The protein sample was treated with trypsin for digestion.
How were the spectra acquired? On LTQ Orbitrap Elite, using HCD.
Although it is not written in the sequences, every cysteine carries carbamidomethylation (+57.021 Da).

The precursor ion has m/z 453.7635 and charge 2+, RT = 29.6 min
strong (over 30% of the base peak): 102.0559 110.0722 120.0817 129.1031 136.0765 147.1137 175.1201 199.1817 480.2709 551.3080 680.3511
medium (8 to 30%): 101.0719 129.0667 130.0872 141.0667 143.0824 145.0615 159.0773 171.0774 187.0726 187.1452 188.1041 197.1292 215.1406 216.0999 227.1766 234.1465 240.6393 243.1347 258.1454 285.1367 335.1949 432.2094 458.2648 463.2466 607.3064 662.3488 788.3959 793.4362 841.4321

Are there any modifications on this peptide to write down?
No.

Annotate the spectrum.
- 175.12: y1 +R
- 480.27: y4 +PAH
- 240.64: y4++
- 551.31: y5 +A
- 680.35: y6 +E
- 793.44: y7 +L
- 227.18: b2 +LL
- 463.25: y4-NH3
- 199.18: a2
- 215.14: internal LE-CO
- 243.13: internal LE
- 102.06: Imm-E
- 110.07: Imm-H

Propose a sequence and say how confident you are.
1. LLEAPAHR [very high, 99%]